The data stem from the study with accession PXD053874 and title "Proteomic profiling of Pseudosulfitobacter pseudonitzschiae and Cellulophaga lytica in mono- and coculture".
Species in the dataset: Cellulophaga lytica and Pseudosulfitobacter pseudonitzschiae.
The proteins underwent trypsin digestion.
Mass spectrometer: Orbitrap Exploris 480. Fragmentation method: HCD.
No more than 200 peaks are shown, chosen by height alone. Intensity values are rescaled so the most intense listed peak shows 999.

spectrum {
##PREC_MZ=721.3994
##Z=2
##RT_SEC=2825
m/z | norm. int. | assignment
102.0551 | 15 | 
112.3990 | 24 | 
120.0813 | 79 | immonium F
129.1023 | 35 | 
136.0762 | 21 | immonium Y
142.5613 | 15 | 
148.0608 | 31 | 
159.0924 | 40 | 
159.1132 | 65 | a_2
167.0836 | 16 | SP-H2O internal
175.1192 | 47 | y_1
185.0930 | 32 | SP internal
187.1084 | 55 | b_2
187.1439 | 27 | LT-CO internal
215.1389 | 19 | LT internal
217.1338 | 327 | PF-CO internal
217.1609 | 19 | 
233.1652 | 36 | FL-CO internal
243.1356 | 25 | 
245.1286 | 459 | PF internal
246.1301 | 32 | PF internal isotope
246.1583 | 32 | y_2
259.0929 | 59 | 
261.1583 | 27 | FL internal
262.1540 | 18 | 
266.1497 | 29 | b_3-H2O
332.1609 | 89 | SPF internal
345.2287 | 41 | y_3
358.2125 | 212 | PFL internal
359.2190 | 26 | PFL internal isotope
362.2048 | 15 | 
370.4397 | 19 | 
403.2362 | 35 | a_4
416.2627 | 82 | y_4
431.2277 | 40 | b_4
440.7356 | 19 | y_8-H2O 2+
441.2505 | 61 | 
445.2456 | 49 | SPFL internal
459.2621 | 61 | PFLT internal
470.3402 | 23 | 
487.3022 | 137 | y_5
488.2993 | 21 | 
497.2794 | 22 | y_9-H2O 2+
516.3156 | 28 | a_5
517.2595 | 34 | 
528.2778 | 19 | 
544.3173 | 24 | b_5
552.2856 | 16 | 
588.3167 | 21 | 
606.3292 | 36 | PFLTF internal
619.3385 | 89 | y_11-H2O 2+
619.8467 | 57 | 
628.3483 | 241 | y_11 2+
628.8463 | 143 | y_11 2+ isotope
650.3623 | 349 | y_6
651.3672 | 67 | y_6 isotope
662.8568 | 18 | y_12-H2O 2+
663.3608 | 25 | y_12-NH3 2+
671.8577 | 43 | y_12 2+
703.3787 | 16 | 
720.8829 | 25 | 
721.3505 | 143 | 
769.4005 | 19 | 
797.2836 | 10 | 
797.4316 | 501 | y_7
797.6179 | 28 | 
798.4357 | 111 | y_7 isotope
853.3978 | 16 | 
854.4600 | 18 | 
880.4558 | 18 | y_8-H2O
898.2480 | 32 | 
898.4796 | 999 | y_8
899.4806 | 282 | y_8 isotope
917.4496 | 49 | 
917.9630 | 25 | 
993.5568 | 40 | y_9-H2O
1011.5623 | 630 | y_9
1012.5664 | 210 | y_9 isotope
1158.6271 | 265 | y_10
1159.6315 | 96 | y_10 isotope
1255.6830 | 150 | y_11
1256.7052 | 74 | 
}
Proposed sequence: VSPFLTFYAAVAR
Confidence: 0.99
Mods: none; Elemental formula: C70H104N16O17; Share of listed intensity explained: 86%; Protein match: Amidohydrolase 3 (Celly_2288, F0RGB7); Species: Cellulophaga lytica; Order not fixed by the main ion series: none